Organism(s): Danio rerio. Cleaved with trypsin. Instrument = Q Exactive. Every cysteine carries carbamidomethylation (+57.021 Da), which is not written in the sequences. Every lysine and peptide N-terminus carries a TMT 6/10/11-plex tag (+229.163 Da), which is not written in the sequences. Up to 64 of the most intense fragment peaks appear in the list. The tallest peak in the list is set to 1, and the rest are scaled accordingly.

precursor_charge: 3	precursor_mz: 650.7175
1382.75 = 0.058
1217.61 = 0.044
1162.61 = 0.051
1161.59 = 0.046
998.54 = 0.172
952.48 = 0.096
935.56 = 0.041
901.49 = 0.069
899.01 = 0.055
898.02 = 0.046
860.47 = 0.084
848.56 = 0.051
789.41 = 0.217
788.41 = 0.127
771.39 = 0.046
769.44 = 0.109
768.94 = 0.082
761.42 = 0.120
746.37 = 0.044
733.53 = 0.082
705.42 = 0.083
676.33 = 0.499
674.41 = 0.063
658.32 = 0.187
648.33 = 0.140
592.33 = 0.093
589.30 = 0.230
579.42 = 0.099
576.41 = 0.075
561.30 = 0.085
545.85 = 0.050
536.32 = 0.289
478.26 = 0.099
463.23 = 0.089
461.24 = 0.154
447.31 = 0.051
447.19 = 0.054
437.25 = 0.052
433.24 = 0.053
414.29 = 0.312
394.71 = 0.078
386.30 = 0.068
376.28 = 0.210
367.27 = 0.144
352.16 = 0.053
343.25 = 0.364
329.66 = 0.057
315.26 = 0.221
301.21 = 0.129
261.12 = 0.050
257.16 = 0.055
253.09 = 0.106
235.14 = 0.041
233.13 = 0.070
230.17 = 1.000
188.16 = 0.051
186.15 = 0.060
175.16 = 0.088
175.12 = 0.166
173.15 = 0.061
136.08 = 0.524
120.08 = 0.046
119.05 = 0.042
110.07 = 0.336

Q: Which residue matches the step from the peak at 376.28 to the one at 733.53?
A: It works out to 357.25, which fits lysine (K) with a TMT 6/10/11-plex tag (residue mass 357.26).

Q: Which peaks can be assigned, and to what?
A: 136.08 immonium Y; 230.17 tag ion; 315.26 a1; 343.25 b1; 367.27 y2^2; 376.28 y1; 386.30 a2; 414.29 b2; 447.19 PYAD internal; 545.85 y5^2; 674.41 b4; 733.53 y2; 768.94 y9^2; 769.44 y9^2+i; 848.56 y3; 860.47 b6

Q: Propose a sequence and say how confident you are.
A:
  LAPYADEIDKK	99%
Likely interfering peptide: ACQSIYPLHDVYVR (3+), giving 175.12 y1; 437.25 y3; 461.24 b2; 536.32 y4; 589.30 b3; 676.33 b4; 788.41 y6; 789.41 b5; 901.49 y7; 952.48 b6; 998.54 y8; 1162.61 b8